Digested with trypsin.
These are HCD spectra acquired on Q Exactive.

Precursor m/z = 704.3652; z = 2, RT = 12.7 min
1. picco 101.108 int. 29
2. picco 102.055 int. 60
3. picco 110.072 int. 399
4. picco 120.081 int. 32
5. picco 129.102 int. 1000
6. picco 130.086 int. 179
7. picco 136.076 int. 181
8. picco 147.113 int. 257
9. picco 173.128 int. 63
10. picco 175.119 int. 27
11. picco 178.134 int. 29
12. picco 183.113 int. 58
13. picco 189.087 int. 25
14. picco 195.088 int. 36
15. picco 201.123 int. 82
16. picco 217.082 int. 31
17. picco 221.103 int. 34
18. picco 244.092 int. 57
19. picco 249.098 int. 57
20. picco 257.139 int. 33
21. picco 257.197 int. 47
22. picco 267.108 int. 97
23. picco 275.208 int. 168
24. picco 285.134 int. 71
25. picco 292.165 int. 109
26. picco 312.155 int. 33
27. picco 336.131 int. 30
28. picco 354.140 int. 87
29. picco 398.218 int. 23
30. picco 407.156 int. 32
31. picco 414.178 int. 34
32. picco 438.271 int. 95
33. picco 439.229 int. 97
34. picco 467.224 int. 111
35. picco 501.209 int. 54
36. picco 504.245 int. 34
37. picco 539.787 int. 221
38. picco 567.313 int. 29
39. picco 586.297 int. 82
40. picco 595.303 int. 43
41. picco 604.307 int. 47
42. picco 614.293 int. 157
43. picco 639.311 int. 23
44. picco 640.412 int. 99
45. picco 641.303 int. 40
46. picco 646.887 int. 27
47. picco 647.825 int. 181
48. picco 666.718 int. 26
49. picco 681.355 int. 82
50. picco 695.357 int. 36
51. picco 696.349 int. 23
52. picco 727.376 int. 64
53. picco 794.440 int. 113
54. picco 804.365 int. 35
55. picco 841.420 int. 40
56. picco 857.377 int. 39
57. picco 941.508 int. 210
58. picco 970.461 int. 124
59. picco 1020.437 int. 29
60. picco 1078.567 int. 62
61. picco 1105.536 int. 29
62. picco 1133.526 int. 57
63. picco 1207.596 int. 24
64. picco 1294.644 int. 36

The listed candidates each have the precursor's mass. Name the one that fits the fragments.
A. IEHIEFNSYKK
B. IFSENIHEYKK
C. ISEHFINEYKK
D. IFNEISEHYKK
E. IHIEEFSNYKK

The answer is C, ISEHFINEYKK.

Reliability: 0.99
Ion assignments:
- 101.108: imm. K
- 102.055: imm. E
- 110.072: imm. H
- 120.081: imm. F
- 129.102: y(1)-H2O
- 130.086: y(1)-NH3
- 136.076: imm. Y
- 147.113: y(1)
- 173.128: a(2)
- 183.113: b(2)-H2O
- 189.087: SE-CO internal
- 201.123: b(2)
- 217.082: SE internal
- 244.092: NE internal
- 249.098: EH-H2O internal
- 257.139: HF-CO internal
- 257.197: y(2)-H2O
- 267.108: EH internal
- 275.208: y(2)
- 285.134: HF internal
- 292.165: YK internal
- 312.155: b(3)-H2O
- 336.131: SEH-H2O internal
- 354.140: SEH internal
- 398.218: HFI internal
- 407.156: NEY internal
- 414.178: EHF internal
- 438.271: y(3)
- 439.229: a(4)
- 467.224: b(4)
- 501.209: SEHF internal
- 504.245: FINE internal
- 539.787: y(8)^2
- 567.313: y(4)
- 586.297: a(5)
- 595.303: y(9)-H2O^2
- 604.307: y(9)^2
- 614.293: b(5)
- 639.311: y(10)-NH3^2
- 647.825: y(10)^2
- 681.355: y(5)
- 695.357: parent-H2O^2
- 727.376: b(6)
- 794.440: y(6)
- 841.420: b(7)
- 941.508: y(7)
- 970.461: b(8)
- 1078.567: y(8)
- 1105.536: a(9)
- 1133.526: b(9)
- 1294.644: y(10)